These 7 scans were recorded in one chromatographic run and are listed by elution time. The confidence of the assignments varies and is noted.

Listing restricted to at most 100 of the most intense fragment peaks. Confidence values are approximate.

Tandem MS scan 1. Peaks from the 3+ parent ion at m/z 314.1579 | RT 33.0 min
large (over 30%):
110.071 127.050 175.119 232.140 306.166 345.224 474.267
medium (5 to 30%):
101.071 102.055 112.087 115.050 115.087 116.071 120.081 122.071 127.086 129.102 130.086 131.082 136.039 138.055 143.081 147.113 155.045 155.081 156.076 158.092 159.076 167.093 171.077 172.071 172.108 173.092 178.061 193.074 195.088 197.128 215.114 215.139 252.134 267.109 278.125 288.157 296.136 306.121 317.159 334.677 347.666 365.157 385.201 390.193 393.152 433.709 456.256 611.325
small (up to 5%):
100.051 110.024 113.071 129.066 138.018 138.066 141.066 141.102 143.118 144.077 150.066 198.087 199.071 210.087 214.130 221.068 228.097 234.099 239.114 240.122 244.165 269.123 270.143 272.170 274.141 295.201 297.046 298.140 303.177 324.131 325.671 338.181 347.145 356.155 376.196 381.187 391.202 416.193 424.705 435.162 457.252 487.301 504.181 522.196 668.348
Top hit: GNTGHEIGR (very high)
Modifications: none
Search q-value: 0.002
Source protein: Dermokine (DMKN, Q6E0U4)
Taxon: Homo sapiens
Precursor neutral mass: 939.452 Da
Matched peaks:
- 102.055: imm(E)
- 110.071: imm(H)
- 112.087: imm(R-NH3)
- 131.082: int(TG-CO)
- 141.066: int(TG-H2O)
- 144.077: a2
- 155.045: b2-NH3
- 158.092: y1-NH3
- 159.076: int(TG)
- 167.093: int(GH-CO)
- 172.071: b2
- 175.119: y1
- 195.088: int(GH)
- 214.130: y2-H2O
- 215.114: y2-NH3
- 232.140: y2
- 239.114: int(HE-CO)
- 267.109: int(HE)
- 278.125: int(TGH-H2O)
- 296.136: int(TGH)
- 306.121: int(GHE-H2O)
- 306.166: y5++
- 324.131: int(GHE)
- 325.671: y6-H2O++
- 334.677: y6++
- 345.224: y3
- 376.196: y7-H2O++
- 385.201: y7++
- 433.709: y8-NH3++
- 456.256: y4-H2O
- 474.267: y4
- 611.325: y5
- 668.348: y6

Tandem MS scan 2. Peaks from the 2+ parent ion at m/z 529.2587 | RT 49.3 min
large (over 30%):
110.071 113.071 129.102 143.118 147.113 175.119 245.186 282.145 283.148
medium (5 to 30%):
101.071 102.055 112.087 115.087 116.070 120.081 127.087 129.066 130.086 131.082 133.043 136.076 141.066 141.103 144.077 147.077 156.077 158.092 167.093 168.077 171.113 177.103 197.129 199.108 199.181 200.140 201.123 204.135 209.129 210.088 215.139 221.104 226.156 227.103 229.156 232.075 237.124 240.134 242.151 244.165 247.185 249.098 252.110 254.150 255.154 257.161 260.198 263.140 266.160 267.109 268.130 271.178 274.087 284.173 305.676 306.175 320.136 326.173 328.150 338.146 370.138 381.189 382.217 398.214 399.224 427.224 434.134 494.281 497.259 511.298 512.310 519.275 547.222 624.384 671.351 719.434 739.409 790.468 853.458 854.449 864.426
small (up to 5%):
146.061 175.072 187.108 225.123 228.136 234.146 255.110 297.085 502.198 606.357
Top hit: (+57.02)-M(+15.99)NDILNHK (high)
Modifications: carbamidomethylation on the N-terminus and oxidation on M1
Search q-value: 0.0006
Source protein: Bleomycin hydrolase (BLMH, Q13867)
Taxon: Homo sapiens
Precursor neutral mass: 1056.503 Da
Matched peaks:
- 110.071: imm(H)
- 129.102: y1-H2O
- 130.086: y1-NH3
- 147.113: y1
- 255.110: b2-CH4SO
- 266.160: y2-H2O
- 284.173: y2
- 370.138: b3-CH4SO
- 381.189: y3-NH3
- 398.214: y3
- 427.224: y7++
- 434.134: b3
- 497.259: p-CH4SO++
- 511.298: y4
- 547.222: b4
- 624.384: y5
- 739.409: y6
- 853.458: y7

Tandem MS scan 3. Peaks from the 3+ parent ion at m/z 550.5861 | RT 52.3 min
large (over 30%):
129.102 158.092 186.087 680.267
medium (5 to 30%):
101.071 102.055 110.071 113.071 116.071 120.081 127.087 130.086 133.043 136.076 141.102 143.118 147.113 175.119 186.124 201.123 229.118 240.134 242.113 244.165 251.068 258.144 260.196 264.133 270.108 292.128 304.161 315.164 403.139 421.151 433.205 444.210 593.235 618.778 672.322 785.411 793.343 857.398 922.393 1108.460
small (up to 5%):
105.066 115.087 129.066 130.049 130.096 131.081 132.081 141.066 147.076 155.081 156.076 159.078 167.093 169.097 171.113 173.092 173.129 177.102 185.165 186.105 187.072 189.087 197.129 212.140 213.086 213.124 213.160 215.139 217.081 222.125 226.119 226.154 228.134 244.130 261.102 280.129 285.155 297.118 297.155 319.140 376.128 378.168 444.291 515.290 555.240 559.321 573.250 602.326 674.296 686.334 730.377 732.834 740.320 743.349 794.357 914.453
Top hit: (+57.02)-GAVEKGEELSC(+57.02)EER (moderate)
Precursor neutral mass: 1648.736 Da
Matched peaks:
- 102.055: imm(E)
- 133.043: imm(C(cam))
- 158.092: a2
- 175.119: y1
- 186.087: b2
- 285.155: b3
- 297.118: y4++
- 297.155: int(EKG-H2O)
- 304.161: y2
- 315.164: int(EKG)
- 433.205: y3
- 444.210: int(EKGE)
- 593.235: y4
- 618.778: y10++
- 674.296: y11-H2O++
- 680.267: y5
- 732.834: y12++
- 793.343: y6
- 857.398: b8
- 922.393: y7
- 1108.460: y9

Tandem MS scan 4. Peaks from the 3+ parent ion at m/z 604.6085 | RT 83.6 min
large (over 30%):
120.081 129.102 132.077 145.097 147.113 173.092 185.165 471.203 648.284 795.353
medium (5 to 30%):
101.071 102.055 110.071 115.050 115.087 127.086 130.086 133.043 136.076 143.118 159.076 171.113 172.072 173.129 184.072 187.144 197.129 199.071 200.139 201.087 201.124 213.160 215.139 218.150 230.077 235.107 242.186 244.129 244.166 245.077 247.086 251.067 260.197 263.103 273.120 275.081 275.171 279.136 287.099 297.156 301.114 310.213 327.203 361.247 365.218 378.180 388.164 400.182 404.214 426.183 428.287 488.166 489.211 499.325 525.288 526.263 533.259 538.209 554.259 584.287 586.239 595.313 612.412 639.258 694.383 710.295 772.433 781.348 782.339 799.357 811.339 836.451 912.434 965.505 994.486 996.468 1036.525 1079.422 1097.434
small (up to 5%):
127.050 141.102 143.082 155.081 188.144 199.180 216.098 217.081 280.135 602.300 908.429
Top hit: (+57.02)-GC(+57.02)ITIIGGGDTATC(+57.02)C(+57.02)AK (high)
Modifications: carbamidomethylation on the N-terminus, carbamidomethylation on C2, carbamidomethylation on C14 and carbamidomethylation on C15
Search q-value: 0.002
Source protein: Phosphoglycerate kinase 1 (PGK1, P00558)
Taxon: Homo sapiens
Precursor neutral mass: 1810.804 Da
Matched peaks:
- 115.050: b1
- 129.102: y1-H2O
- 130.086: y1-NH3
- 133.043: imm(C(cam))
- 147.113: y1
- 172.072: int(GGG)
- 200.139: y2-H2O
- 201.124: y2-NH3
- 218.150: y2
- 230.077: int(GGD)
- 247.086: a2
- 275.081: b2
- 287.099: int(GGGD)
- 378.180: y3
- 388.164: b3
- 471.203: b4-H2O
- 489.211: b4
- 538.209: y4
- 584.287: b5-H2O
- 602.300: b5
- 639.258: y5
- 710.295: y6
- 811.339: y7
- 1079.422: y11-H2O
- 1097.434: y11

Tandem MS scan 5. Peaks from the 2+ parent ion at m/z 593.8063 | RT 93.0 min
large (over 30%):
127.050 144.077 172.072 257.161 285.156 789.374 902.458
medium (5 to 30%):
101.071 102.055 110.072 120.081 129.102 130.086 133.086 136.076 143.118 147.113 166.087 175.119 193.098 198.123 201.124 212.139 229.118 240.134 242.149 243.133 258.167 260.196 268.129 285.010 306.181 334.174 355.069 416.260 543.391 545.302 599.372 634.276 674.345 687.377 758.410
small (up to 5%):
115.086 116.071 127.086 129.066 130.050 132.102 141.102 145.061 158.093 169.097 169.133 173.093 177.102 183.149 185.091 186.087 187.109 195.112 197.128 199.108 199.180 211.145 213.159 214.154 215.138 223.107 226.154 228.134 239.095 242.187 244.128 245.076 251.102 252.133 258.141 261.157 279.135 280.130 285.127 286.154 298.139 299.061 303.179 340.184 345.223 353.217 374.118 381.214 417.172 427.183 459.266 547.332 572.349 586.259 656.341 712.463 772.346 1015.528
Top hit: (+57.02)-NLLDEELQR (moderate)
Precursor neutral mass: 1185.598 Da
Matched peaks:
- 101.071: imm(Q)
- 102.055: imm(E)
- 144.077: a1
- 158.093: y1-NH3
- 172.072: b1
- 175.119: y1
- 201.124: int(LD-CO)
- 214.154: int(LQ-CO)
- 215.138: int(EL-CO)
- 229.118: int(LD)
- 242.149: int(LQ)
- 243.133: int(EL)
- 245.076: int(DE)
- 257.161: a2
- 268.129: b2-NH3
- 285.156: b2
- 286.154: y2-NH3
- 303.179: y2
- 374.118: int(DEE)
- 381.214: b3-NH3
- 416.260: y3
- 545.302: y4
- 656.341: y5-H2O
- 674.345: y5
- 772.346: y6-NH3
- 789.374: y6
- 902.458: y7

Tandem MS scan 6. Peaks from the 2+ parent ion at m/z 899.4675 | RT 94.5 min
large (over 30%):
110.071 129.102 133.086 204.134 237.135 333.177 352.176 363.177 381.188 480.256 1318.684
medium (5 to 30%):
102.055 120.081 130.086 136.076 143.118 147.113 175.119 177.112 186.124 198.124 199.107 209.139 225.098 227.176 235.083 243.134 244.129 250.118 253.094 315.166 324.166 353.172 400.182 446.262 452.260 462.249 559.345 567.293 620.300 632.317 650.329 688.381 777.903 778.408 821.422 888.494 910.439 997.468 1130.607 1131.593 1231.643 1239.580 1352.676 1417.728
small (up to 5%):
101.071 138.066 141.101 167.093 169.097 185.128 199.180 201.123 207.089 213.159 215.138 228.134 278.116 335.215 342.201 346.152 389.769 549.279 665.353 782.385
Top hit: (+57.02)-VSHVSTGGGASLELLEGK (moderate)
Precursor neutral mass: 1796.920 Da
Matched peaks:
- 102.055: imm(E)
- 110.071: imm(H)
- 129.102: a1
- 130.086: y1-NH3
- 147.113: y1
- 186.124: y2-H2O
- 199.180: int(LL-CO)
- 201.123: int(SL)
- 204.134: y2
- 207.089: int(SH-H2O)
- 209.139: int(HV-CO)
- 215.138: int(LE-CO)
- 225.098: int(SH)
- 227.176: int(LL)
- 237.135: int(HV)
- 243.134: int(LE)
- 244.129: b2
- 315.166: y3-H2O
- 324.166: int(SHV)
- 333.177: y3
- 363.177: b3-H2O
- 381.188: b3
- 446.262: y4
- 452.260: a4
- 462.249: b4-H2O
- 480.256: b4
- 549.279: b5-H2O
- 559.345: y5
- 567.293: b5
- 620.300: b13++
- 650.329: b6-H2O
- 688.381: y6
- 777.903: y16++
- 778.408: y16++ isotope
- 782.385: b8
- 821.422: y17++
- 888.494: y8
- 910.439: b10
- 997.468: b11
- 1130.607: y12
- 1231.643: y13
- 1239.580: b13
- 1318.684: y14
- 1352.676: b14

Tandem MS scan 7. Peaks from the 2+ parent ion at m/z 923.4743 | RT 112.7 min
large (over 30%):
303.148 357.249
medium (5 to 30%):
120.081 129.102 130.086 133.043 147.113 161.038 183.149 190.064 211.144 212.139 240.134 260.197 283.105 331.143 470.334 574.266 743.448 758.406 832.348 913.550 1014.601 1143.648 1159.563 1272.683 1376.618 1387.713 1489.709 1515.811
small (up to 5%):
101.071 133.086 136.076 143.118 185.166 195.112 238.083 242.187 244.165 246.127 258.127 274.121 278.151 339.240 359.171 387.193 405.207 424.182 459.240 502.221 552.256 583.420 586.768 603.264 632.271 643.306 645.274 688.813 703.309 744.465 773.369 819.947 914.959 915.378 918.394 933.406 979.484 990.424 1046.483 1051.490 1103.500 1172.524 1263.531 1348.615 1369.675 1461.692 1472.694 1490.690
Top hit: (+57.02)-C(+57.02)IKDEETGLC(+57.02)LLPLK (very low)
Precursor neutral mass: 1844.934 Da
Matched peaks:
- 129.102: y1-H2O
- 130.086: y1-NH3
- 133.043: imm(C(cam))
- 147.113: y1
- 183.149: int(LP-CO)
- 190.064: a1
- 211.144: int(LP)
- 242.187: y2-H2O
- 246.127: int(LC(+57.02)-CO)
- 260.197: y2
- 274.121: int(LC(+57.02))
- 303.148: a2
- 331.143: b2
- 339.240: y3-H2O
- 357.249: y3
- 459.240: b3
- 470.334: y4
- 552.256: b9++
- 574.266: b4
- 583.420: y5
- 632.271: b10++
- 688.813: b11++
- 703.309: b5
- 743.448: y6
- 758.406: y13++
- 832.348: b6
- 913.550: y8
- 914.959: p-NH3++
- 933.406: b7
- 990.424: b8
- 1014.601: y9
- 1103.500: b9
- 1143.648: y10
- 1263.531: b10
- 1272.683: y11
- 1348.615: a11
- 1376.618: b11
- 1387.713: y12
- 1489.709: b12
- 1515.811: y13

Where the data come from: The origin of the sample is Homo sapiens. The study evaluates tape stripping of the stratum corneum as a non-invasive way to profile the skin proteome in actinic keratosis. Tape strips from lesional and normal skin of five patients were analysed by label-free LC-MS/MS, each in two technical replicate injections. Tape-stripped stratum corneum; RapiGest extraction with sonication and heating, TCEP reduction, iodoacetamide alkylation, trypsin digestion, Oasis HLB desalting; label-free LC-MS/MS on Q Exactive. The peptides come from proteins digested with trypsin. Setup: Q Exactive, HCD.